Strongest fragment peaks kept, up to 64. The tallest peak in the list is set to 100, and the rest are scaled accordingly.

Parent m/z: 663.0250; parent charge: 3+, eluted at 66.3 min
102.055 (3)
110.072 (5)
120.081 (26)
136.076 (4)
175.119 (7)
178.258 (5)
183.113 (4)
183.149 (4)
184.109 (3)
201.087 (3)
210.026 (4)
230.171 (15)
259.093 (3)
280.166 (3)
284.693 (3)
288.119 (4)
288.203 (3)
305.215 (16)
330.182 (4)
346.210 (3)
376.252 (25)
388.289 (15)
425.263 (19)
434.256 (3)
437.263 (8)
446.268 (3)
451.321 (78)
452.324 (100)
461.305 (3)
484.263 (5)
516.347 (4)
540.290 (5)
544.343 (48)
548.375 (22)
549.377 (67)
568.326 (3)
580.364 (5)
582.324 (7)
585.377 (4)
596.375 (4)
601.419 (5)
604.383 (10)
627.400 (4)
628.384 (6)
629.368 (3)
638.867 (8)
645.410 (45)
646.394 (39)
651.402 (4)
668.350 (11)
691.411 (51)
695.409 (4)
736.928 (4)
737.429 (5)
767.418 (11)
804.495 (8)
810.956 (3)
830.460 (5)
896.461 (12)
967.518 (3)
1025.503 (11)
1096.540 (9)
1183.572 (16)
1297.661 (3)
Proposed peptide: [TMTpro]-APAFLSAEEVQDHLR
Chance of being right: 99%
Alternatives: nothing close
Modifications: a TMTpro tag on the N-terminus; Calculated mass: 1986.0495 Da; Explained intensity: 35%; Backbone bonds with an ion: 13 of 14; Protein: Ketimine reductase mu-crystallin (Crym, O54983); Species: Mus musculus; Precursor neutral mass: 1986.053 Da
Peak assignments: 102.055 -> E immonium; 110.072 -> H immonium; 120.081 -> F immonium; 175.119 -> y1; 288.119 -> int(SAE); 288.203 -> y2; 305.215 -> intact tag; 376.252 -> b1; 425.263 -> y3; 516.347 -> a3; 540.290 -> y4; 544.343 -> b3; 668.350 -> y5; 691.411 -> b4; 767.418 -> y6; 804.495 -> b5; 896.461 -> y7; 1025.503 -> y8; 1096.540 -> y9; 1183.572 -> y10

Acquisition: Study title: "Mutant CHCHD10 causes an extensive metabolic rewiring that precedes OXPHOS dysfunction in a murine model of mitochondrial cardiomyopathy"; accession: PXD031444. The material is from Mus musculus. Sample details: material: heart. Proteolytic enzyme: trypsin. The fragmentation method was HCD, and the measurements were made on Orbitrap Fusion Lumos.